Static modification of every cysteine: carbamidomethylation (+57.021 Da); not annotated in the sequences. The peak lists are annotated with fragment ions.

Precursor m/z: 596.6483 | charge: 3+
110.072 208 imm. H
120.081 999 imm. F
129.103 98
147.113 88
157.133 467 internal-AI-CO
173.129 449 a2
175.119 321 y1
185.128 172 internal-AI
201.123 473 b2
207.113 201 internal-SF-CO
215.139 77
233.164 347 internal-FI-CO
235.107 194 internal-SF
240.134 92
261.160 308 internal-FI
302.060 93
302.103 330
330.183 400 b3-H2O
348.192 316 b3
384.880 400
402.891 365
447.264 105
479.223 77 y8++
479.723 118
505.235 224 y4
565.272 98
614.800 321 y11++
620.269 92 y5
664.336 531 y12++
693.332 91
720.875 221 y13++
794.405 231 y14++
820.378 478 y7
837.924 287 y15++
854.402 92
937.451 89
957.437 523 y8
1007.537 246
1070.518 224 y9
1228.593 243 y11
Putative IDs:
1. ISFIVSAIHSLDQSDR: 99%
Modifications: none
Formula: C78H126N22O26
Calculated monoisotopic mass: 1786.9214 Da
Precursor mass error: +1.0 ppm
Share of listed intensity explained: 78%
Bond coverage: 11 of 15
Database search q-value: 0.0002
Order not shown by the fragments: S6-A7, S10-L11, Q13-D15

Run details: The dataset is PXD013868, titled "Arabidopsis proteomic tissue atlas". The specimen is from Arabidopsis thaliana. Tissues homogenized, trypsin digested; full proteome fractionated by hydrophilic strong anion exchange (24 fractions), phosphopeptides IMAC-enriched and basic RP fractionated; native SEC (Superose 6, 80 fractions); DDA on Q Exactive HF. Recorded for this sample: strain: Columbia-0; genotype: wild type. The proteins had been digested by trypsin. The mass spectrometer used was Q Exactive HF, with HCD as the fragmentation method.